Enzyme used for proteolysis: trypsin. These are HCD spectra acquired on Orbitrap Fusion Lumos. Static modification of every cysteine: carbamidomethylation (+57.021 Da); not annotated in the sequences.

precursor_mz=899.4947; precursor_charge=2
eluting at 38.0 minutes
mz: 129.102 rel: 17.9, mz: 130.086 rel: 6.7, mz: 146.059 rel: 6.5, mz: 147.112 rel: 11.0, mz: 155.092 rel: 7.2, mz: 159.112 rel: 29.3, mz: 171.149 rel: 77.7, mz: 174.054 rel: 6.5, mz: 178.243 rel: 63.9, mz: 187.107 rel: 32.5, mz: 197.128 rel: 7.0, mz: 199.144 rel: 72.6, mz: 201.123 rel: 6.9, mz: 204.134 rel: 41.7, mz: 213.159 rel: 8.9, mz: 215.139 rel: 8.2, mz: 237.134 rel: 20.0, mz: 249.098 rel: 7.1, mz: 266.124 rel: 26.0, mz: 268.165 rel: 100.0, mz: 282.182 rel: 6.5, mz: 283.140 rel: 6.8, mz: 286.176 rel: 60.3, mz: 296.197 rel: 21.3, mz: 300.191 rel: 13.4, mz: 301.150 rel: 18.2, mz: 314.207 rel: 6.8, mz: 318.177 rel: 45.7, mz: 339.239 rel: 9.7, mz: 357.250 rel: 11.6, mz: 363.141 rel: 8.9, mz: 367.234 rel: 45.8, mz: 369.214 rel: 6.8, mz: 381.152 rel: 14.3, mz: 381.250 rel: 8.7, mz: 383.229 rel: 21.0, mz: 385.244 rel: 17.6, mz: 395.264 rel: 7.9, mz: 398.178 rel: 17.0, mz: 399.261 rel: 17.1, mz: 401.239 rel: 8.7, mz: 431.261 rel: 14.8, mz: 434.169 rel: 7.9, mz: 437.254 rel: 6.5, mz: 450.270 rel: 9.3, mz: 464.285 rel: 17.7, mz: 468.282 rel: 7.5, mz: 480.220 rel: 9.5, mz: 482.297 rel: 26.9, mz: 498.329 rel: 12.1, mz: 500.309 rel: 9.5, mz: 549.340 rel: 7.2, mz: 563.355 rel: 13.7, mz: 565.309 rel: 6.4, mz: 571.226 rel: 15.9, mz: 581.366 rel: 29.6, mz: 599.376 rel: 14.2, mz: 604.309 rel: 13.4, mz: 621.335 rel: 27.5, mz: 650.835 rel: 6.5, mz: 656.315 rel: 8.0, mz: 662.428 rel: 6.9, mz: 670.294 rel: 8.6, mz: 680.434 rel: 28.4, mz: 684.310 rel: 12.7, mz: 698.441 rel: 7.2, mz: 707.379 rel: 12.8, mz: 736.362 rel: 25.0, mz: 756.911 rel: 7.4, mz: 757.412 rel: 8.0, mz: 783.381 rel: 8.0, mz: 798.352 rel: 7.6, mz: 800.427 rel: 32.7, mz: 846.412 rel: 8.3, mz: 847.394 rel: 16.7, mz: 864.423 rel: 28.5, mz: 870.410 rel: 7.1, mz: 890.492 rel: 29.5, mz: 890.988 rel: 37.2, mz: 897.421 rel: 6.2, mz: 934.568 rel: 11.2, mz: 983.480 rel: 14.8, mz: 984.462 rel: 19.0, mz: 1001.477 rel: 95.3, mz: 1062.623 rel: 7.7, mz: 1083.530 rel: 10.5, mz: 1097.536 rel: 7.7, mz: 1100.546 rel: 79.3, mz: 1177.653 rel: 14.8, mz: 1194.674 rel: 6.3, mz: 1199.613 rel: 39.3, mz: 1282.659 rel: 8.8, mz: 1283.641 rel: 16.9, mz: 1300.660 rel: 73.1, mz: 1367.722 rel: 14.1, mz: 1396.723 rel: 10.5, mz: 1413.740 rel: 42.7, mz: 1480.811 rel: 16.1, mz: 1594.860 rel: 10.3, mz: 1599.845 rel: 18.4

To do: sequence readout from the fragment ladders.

Precursor m/z 899.4947 at 2+ works out to 1796.975 Da neutral mass.

Beginning at water plus a proton (19.018), read the y ions from the C-terminus:
y1 147.112: +128.094 = K
y2 204.134: +57.022 = G
y3 318.177: +114.043 = N
y4 431.261: +113.084 = L/I
y5 621.335: +190.074 = W(+3.99)
y6 736.362: +115.027 = D
y7 864.423: +128.061 = Q
y8 1001.477: +137.054 = H
y9 1100.546: +99.069 = V
y10 1199.613: +99.067 = V
y11 1300.660: +101.047 = T
y12 1413.740: +113.080 = L/I
y14 1599.845: +186.105 = tentatively S + V, order unknown
Subtracting the last y ion from MH+: 198.14 = perhaps V + V

b series, read from the N-terminus, starting from a proton (1.007):
b2 199.144: +198.137 = perhaps V + V
b3 286.176: +87.032 = S
b4 385.244: +99.068 = V
b5 498.329: +113.085 = L/I
b6 599.376: +101.047 = T
b7 698.441: +99.065 = V
b9 934.568: +236.127 = tentatively H + V, order unknown
b10 1062.623: +128.055 = Q
b11 1177.653: +115.030 = D
b12 1367.722: +190.069 = W(+3.99)
b13 1480.811: +113.089 = L/I
b14 1594.860: +114.049 = N
End of the b ladder to MH+ - H2O: 185.11 = tentatively G + K, order unknown

Result: [198.137 Da]SVLTVVHQDW[Trp->Kynurenin]LNGK, incomplete where a mass is shown. L = Leu or Ile.

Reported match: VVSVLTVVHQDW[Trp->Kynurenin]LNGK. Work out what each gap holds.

Gap 198.137 -> VV (198.137)
Calculated mass 1796.978 Da; observed 1796.975 Da.

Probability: 0.90
Fragment ions: 129.102 = y1-18, 130.086 = y1-17, 147.112 = y1, 171.149 = a2, 187.107 = y2-17, 197.128 = internal LT-18, 199.144 = b2, 201.123 = internal TV, 204.134 = y2, 213.159 = internal VL, 215.139 = internal LT, 237.134 = internal VH, 266.124 = internal HQ, 268.165 = b3-18, 282.182 = internal SVL-18, 286.176 = b3, 296.197 = internal VLT-18, 300.191 = internal SVL, 301.150 = y3-17, 314.207 = internal VLT, 318.177 = y3, 357.250 = a4, 367.234 = b4-18, 381.152 = internal HQD, 385.244 = b4, 399.261 = internal VSVL, 401.239 = internal SVLT, 431.261 = y4, 434.169 = internal QDW[Trp->Kynurenin], 480.220 = internal VHQD, 498.329 = b5, 571.226 = internal HQDW[Trp->Kynurenin], 581.366 = b6-18, 599.376 = b6, 604.309 = y5-17, 621.335 = y5, 650.835 = y11^2+, 680.434 = b7-18, 698.441 = b7, 707.379 = y12^2+, 736.362 = y6, 756.911 = y13^2+, 757.412 = y13^2+ iso1, 800.427 = y14^2+, 846.412 = y7-18, 847.394 = y7-17, 864.423 = y7, 890.492 = precursor-18^2+, 890.988 = precursor-17^2+, 934.568 = b9, 1001.477 = y8, 1062.623 = b10, 1083.530 = y9-17, 1100.546 = y9, 1177.653 = b11, 1199.613 = y10, 1282.659 = y11-18, 1283.641 = y11-17, 1300.660 = y11, 1367.722 = b12, 1396.723 = y12-17, 1413.740 = y12, 1480.811 = b13, 1594.860 = b14, 1599.845 = y14